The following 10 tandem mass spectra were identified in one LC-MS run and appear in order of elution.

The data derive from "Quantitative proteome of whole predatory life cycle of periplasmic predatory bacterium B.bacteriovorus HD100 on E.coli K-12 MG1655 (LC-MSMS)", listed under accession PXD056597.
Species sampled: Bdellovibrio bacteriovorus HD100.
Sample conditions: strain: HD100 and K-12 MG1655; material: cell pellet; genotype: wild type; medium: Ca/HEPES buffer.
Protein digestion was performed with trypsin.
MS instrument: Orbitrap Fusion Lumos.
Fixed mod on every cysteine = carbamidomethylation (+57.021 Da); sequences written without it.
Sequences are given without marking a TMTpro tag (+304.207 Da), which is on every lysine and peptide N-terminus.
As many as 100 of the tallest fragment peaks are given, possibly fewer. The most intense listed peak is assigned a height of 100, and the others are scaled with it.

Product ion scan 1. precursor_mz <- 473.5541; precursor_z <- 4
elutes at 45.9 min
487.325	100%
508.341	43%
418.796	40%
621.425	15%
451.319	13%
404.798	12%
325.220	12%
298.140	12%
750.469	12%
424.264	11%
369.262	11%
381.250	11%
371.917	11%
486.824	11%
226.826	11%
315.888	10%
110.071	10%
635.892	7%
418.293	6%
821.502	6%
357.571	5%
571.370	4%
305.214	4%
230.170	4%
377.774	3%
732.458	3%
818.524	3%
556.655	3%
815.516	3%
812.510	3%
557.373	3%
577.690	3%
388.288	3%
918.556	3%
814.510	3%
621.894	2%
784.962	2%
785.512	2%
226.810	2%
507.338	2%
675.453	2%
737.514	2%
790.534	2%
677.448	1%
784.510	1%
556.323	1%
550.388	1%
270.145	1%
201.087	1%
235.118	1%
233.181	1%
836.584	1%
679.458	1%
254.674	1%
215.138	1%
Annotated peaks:
- 110.071: imm H
- 201.087: AE internal
- 235.118: HP internal
- 254.674: y_2^2
- 298.140: PAE internal
- 305.214: cleaved tag
- 325.220: b_3^3
- 357.571: b_4^3
- 369.262: b_1^2
- 381.250: b_5^3
- 418.796: b_2^2
- 424.264: b_6^3
- 451.319: y_1
- 487.325: b_3^2
- 508.341: y_2
- 571.370: b_5^2
- 621.425: y_3
- 635.892: b_6^2
- 732.458: y_4-H2O
- 737.514: b_1
- 750.469: y_4
- 821.502: y_5
- 836.584: b_2
- 918.556: y_6
Call: KVHPAELGK (99%)
Calculated monoisotopic mass: 1890.1873 Da | Precursor error: +0.0 ppm | Share of listed intensity explained: 74%

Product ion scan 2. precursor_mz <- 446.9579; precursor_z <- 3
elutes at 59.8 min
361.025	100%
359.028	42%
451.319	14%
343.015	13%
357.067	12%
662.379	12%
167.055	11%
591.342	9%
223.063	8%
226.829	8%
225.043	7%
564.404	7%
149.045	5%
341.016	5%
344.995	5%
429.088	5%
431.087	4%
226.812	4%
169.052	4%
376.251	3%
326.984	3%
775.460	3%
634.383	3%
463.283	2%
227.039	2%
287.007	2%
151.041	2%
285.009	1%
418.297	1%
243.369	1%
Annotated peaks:
- 376.251: b_1
- 451.319: y_1
- 463.283: b_2
- 564.404: y_2
- 591.342: b_4
- 634.383: a_5
- 662.379: b_5
- 775.460: b_6
Call: ASAGALLK (99%)
Calculated monoisotopic mass: 1337.8528 Da | Precursor error: -0.7 ppm | Share of listed intensity explained: 18%

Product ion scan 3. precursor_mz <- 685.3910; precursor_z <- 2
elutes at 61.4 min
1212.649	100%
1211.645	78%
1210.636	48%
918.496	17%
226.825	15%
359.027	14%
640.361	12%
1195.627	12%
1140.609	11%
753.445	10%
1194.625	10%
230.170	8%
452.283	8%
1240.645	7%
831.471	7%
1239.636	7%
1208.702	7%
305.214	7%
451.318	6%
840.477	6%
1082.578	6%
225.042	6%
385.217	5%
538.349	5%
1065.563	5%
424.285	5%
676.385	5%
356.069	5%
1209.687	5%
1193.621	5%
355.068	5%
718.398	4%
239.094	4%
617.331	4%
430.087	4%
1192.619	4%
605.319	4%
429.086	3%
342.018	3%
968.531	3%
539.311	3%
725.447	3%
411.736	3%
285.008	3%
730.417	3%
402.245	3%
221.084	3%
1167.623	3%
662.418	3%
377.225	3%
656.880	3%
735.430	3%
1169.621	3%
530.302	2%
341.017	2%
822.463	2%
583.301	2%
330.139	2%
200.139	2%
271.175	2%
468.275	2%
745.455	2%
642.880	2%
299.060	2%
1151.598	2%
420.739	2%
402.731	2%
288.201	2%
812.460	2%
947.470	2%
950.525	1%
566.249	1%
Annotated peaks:
- 271.175: y_2-NH3
- 288.201: y_2
- 305.214: cleaved tag
- 330.139: SQN internal
- 385.217: y_3-NH3
- 402.245: y_3
- 424.285: a_1
- 452.283: b_1
- 530.302: y_4
- 539.311: b_2
- 617.331: y_5
- 640.361: b_3
- 676.385: p-H2O^2
- 725.447: a_4
- 730.417: y_6
- 735.430: b_4-H2O
- 753.445: b_4
- 822.463: b_5-H2O
- 831.471: y_7
- 840.477: b_5
- 918.496: y_8
- 950.525: b_6-H2O
- 968.531: b_6
- 1065.563: b_7-NH3
- 1082.578: b_7
Call: FSTLSQNIR (99%)
Calculated monoisotopic mass: 1368.7686 Da | Precursor error: -0.8 ppm | Share of listed intensity explained: 23%

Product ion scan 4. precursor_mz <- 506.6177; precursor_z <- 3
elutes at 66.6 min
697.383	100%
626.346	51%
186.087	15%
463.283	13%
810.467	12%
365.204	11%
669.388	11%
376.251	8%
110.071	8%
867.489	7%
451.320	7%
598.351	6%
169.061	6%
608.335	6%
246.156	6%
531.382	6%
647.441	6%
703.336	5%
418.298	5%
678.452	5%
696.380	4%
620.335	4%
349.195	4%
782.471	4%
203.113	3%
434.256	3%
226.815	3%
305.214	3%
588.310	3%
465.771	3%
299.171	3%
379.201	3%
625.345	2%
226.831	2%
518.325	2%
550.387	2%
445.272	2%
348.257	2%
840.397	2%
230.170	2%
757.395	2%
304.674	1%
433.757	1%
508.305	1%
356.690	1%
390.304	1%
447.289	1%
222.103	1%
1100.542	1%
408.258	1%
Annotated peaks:
- 110.071: imm H
- 246.156: y_2
- 305.214: cleaved tag
- 390.304: a_1
- 408.258: b_4^2
- 418.298: b_1
- 465.771: b_5^2
- 531.382: b_2
- 588.310: y_5
- 678.452: b_3
- 703.336: y_6
- 840.397: y_7
- 1100.542: y_9
Call: ILFHDLNDAR (90%)
Calculated monoisotopic mass: 1516.8323 Da | Precursor error: -0.7 ppm | Share of listed intensity explained: 13%

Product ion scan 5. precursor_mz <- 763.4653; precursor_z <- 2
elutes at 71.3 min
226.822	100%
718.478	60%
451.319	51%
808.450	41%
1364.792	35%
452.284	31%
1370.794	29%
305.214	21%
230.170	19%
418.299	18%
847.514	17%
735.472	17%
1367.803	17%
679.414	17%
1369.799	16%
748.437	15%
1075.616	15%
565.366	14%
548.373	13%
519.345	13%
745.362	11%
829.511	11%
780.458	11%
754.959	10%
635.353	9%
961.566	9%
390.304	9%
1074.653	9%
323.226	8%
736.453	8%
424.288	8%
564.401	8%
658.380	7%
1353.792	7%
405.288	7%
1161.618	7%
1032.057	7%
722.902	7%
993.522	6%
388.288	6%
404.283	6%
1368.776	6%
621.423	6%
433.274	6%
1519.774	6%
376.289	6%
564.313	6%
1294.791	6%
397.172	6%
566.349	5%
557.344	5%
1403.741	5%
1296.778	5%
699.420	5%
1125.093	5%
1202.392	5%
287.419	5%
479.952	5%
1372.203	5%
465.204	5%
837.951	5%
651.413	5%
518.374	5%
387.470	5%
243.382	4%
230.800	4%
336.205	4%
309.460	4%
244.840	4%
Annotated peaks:
- 305.214: cleaved tag
- 424.288: a_1
- 451.319: y_1
- 452.284: b_1
- 564.401: y_2
- 565.366: b_2
- 621.423: y_3
- 651.413: a_3
- 679.414: b_3
- 718.478: y_4
- 754.959: p-NH3^2
- 780.458: a_4
- 808.450: b_4
- 829.511: y_5-H2O
- 847.514: y_5
- 961.566: y_6
- 1074.653: y_7
- 1075.616: b_7
Call: FLNEPGLK (99%)
Calculated monoisotopic mass: 1524.9161 Da | Precursor error: -0.0 ppm | Share of listed intensity explained: 39%

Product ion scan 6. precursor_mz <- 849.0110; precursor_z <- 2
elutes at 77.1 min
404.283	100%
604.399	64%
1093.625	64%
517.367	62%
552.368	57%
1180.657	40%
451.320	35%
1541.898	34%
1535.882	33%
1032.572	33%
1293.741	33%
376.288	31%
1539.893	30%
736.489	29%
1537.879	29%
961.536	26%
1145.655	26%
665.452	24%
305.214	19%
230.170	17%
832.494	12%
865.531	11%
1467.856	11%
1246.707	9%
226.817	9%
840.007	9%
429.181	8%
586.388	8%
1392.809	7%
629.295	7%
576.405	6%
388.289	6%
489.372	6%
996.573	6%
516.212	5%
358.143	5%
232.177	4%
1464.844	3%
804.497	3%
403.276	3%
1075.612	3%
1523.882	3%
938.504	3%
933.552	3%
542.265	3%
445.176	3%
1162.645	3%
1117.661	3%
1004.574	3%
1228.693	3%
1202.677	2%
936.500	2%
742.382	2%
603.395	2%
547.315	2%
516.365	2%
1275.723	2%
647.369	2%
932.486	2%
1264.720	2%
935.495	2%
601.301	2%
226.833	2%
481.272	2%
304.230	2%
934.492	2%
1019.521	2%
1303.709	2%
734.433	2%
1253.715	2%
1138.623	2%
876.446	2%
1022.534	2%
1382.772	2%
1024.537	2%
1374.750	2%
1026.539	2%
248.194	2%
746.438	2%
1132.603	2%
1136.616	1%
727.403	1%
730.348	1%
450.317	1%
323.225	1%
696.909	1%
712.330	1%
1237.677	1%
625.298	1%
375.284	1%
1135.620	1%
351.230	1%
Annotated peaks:
- 305.214: cleaved tag
- 358.143: PME internal
- 376.288: a_1
- 404.283: b_1
- 429.181: PMEA internal
- 445.176: SPME internal
- 451.320: y_1
- 489.372: a_2
- 517.367: b_2
- 542.265: PMEAI internal
- 547.315: y_7^2
- 552.368: y_2
- 576.405: a_3
- 586.388: b_3-H2O
- 604.399: b_3
- 647.369: y_9^2
- 665.452: y_3
- 736.489: y_4
- 804.497: a_5
- 832.494: b_5
- 840.007: p-H2O^2
- 865.531: y_5
- 961.536: b_6
- 996.573: y_6
- 1004.574: a_7
- 1032.572: b_7
- 1075.612: y_7-H2O
- 1093.625: y_7
- 1117.661: a_8
- 1145.655: b_8
- 1162.645: y_8-H2O
- 1180.657: y_8
- 1228.693: b_9-H2O
- 1246.707: b_9
- 1275.723: y_9-H2O
- 1293.741: y_9
Call: VISPMEAITK (99%)
Calculated monoisotopic mass: 1696.0090 Da | Precursor error: -0.9 ppm | Share of listed intensity explained: 73%

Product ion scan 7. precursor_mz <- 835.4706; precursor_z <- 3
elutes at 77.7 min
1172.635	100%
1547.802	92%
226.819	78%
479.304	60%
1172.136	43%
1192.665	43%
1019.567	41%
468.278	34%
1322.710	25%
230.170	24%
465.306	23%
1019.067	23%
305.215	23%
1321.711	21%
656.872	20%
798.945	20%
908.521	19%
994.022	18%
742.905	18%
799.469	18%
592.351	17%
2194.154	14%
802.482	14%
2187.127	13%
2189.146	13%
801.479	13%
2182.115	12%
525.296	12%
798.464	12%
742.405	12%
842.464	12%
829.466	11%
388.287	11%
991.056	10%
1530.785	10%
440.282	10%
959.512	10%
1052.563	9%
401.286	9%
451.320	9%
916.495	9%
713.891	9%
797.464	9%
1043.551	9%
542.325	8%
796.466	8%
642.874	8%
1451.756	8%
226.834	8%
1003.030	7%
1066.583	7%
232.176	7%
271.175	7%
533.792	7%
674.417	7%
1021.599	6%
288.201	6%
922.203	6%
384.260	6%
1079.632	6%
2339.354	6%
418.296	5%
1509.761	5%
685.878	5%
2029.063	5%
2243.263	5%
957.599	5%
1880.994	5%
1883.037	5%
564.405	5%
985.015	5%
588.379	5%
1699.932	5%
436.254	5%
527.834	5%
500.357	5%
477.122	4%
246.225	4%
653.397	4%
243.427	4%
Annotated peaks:
- 271.175: y_2-NH3
- 288.201: y_2
- 305.215: cleaved tag
- 384.260: y_3-NH3
- 401.286: y_3
- 440.282: a_1
- 468.278: b_1
- 479.304: b_3^2
- 500.357: y_4
- 525.296: b_2
- 527.834: b_4^2
- 592.351: b_5^2
- 656.872: b_6^2
- 674.417: y_6
- 713.891: b_8^2
- 742.405: b_9^2
- 742.905: b_9^2 isotope
- 798.945: b_10^2
- 829.466: p-H2O^3
- 842.464: b_11^2
- 908.521: y_8
- 957.599: b_3
- 959.512: b_13^2
- 994.022: b_14-H2O^2
- 1003.030: b_14^2
- 1019.067: y_17^2
- 1019.567: y_17^2 isotope
- 1021.599: y_9
- 1043.551: b_15-H2O^2
- 1052.563: b_15^2
- 1192.665: y_12
- 1321.711: y_13
- 1322.710: y_13 isotope
- 1530.785: y_15-NH3
- 1547.802: y_15
Call: YGKPEEGGGLSFSSVLIR (99%)
Calculated monoisotopic mass: 2503.3932 Da | Precursor error: -1.3 ppm | Share of listed intensity explained: 52%

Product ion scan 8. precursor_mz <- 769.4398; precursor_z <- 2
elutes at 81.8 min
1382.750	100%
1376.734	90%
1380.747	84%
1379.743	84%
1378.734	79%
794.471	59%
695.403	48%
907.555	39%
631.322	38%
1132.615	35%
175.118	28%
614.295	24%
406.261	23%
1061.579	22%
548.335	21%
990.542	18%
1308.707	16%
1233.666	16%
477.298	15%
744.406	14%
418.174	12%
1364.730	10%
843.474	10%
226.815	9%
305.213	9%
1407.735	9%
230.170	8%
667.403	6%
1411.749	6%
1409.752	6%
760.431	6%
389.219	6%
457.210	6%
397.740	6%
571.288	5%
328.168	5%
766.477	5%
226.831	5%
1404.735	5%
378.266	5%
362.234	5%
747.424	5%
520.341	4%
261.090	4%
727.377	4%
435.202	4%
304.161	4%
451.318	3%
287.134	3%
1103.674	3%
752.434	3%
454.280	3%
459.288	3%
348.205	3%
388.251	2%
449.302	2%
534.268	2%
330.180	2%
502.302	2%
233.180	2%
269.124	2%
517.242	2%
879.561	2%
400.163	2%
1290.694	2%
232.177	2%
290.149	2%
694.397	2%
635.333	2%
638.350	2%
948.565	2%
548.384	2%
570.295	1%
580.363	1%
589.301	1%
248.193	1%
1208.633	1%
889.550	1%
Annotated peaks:
- 175.118: y_1
- 261.090: ME internal
- 287.134: y_2-NH3
- 290.149: AAF internal
- 304.161: y_2
- 305.213: cleaved tag
- 328.168: PVM internal
- 378.266: a_1
- 389.219: AAFV internal
- 406.261: b_1
- 418.174: y_3-NH3
- 435.202: y_3
- 449.302: a_2
- 457.210: PVME internal
- 459.288: b_2-H2O
- 477.298: b_2
- 517.242: y_4-NH3
- 520.341: a_3
- 534.268: y_4
- 548.335: b_3
- 614.295: y_5-NH3
- 631.322: y_5
- 695.403: b_4
- 727.377: y_6-NH3
- 744.406: y_6
- 760.431: p-H2O^2
- 766.477: a_5
- 794.471: b_5
- 843.474: y_7
- 879.561: a_6
- 889.550: b_6-H2O
- 907.555: b_6
- 990.542: y_8
- 1061.579: y_9
- 1103.674: b_8
- 1132.615: y_10
Call: TAAFVIPVMER (99%)
Calculated monoisotopic mass: 1536.8659 Da | Precursor error: -0.5 ppm | Share of listed intensity explained: 45%

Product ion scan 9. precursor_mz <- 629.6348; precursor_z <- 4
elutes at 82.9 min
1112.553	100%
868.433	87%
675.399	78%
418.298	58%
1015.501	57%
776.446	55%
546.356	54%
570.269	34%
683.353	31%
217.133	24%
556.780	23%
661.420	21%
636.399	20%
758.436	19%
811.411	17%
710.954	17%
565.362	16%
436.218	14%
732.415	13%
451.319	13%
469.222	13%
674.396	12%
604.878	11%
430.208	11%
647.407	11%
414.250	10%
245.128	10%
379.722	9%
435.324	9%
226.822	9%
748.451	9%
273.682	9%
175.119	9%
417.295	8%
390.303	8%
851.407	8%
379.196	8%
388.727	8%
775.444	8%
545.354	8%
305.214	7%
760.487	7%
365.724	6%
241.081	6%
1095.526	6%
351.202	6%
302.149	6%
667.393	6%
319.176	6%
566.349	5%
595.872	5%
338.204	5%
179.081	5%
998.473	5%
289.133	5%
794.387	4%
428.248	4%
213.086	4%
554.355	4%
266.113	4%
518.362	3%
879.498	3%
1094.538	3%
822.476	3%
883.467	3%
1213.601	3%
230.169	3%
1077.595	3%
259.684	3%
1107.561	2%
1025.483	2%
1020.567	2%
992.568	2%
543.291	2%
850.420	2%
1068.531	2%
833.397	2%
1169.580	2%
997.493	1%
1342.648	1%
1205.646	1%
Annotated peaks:
- 305.214: cleaved tag
- 417.295: b_2-NH3^2
- 451.319: y_1
- 545.354: b_4-H2O^2
- 554.355: b_4^2
- 566.349: y_2
- 595.872: b_5-H2O^2
- 604.878: b_5^2
- 661.420: b_6^2
- 667.393: y_3
- 710.954: b_7^2
- 760.487: b_8^2
- 883.467: y_5
Call: KLEQTLVVLSETDK (90%)
Calculated monoisotopic mass: 2514.5090 Da | Precursor error: +0.4 ppm | Share of listed intensity explained: 10%
Probable second peptide in the scan: LQETPFGQLTYMR (3+), giving y_1 175.119, y_3 469.222, b_2 546.356, y_4 570.269, b_3 675.399, y_5 683.353, b_4 776.446, y_6 811.411, y_7 868.433, y_8 1015.501, b_6 1020.567, b_7 1077.595, y_9 1112.553, b_8 1205.646, y_10 1213.601, y_11 1342.648

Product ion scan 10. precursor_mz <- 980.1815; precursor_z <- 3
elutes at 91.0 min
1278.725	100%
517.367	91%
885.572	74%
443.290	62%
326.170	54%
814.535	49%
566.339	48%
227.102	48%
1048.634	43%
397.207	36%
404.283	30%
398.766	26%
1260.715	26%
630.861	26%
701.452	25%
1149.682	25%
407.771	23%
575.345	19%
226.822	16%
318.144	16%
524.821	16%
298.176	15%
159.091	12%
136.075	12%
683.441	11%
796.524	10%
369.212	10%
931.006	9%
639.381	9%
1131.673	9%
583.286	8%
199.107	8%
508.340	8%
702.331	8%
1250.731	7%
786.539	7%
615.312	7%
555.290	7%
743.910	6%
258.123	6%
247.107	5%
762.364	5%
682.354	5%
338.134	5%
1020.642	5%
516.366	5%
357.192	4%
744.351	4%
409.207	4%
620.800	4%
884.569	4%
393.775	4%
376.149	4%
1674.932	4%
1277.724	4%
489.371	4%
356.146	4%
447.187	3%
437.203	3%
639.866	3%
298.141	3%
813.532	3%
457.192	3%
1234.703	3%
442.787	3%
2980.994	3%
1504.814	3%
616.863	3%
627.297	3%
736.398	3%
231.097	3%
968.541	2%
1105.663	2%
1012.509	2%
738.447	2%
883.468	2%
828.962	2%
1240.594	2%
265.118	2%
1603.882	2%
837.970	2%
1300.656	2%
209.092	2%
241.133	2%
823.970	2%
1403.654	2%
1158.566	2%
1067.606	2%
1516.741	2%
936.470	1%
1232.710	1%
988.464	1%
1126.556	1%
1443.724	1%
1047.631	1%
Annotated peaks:
- 136.075: imm Y
- 508.340: y_2
- 639.381: y_3
- 736.398: b_4
- 738.447: y_4
- 883.468: b_5
- 968.541: y_6
- 1012.509: b_6
- 1067.606: y_7
- 1126.556: b_7
- 1240.594: b_8
- 1403.654: b_9
- 1516.741: b_10
Call: M(ox)GVQFENNYILNQVETVMGK (90%)
Calculated monoisotopic mass: 2937.5225 Da | Precursor error: +0.0 ppm | Share of listed intensity explained: 4%